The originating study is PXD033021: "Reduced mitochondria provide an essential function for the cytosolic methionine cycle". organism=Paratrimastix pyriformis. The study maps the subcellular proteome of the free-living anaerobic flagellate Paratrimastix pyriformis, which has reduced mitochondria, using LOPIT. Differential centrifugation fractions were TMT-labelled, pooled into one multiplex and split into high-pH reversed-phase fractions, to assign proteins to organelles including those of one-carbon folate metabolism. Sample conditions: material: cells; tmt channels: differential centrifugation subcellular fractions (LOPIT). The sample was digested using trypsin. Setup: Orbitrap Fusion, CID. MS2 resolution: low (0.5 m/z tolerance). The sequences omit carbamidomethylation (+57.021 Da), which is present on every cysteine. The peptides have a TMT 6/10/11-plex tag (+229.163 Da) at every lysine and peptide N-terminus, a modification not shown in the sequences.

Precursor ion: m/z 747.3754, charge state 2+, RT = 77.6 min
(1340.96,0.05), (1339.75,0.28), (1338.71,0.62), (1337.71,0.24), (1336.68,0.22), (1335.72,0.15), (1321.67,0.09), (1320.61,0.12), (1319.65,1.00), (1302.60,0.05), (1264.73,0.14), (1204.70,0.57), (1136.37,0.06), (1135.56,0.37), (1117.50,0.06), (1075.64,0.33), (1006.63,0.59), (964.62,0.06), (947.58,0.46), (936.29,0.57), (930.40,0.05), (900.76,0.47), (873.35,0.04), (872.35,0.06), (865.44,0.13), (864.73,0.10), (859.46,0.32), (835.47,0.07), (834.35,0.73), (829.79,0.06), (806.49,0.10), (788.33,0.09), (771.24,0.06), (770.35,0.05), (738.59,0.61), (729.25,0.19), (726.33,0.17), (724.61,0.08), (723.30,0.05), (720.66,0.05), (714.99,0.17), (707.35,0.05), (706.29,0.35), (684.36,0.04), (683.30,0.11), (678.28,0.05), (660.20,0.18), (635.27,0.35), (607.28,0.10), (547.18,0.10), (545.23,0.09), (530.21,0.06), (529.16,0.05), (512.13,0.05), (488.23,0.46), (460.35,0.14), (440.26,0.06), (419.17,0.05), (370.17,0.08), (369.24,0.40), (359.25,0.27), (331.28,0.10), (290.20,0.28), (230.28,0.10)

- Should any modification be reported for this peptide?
  No.

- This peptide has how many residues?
  Length: 10 residues.

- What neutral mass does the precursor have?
  1492.736 Da, calculated as (m/z − 1.00728) × 2.

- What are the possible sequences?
  EEFAQLQEDR
Probability correct: 0.99

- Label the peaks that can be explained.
  290.20 = y2, 331.28 = a1, 359.25 = b1, 419.17 = y3, 460.35 = a2, 488.23 = b2, 529.16 = y4-H2O, 530.21 = y4-NH3, 547.18 = y4, 607.28 = a3, 635.27 = b3, 660.20 = y5, 678.28 = a4, 706.29 = b4, 707.35 = b4 isotope, 738.59 = parent-H2O^2, 770.35 = y6-H2O, 771.24 = y6-NH3, 788.33 = y6, 806.49 = a5, 834.35 = b5, 835.47 = b5 isotope, 859.46 = y7, 930.40 = b6-NH3, 947.58 = b6, 1006.63 = y8, 1075.64 = b7, 1117.50 = y9-H2O, 1135.56 = y9, 1136.37 = y9 isotope, 1204.70 = b8, 1302.60 = b9-NH3, 1319.65 = b9, 1320.61 = b9 isotope

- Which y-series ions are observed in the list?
  y2, y3, y4, y5, y6, y7, y8 and y9.

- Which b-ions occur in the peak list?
  b1, b2, b3, b4, b5, b6, b7, b8 and b9.

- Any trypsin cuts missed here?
  No, none.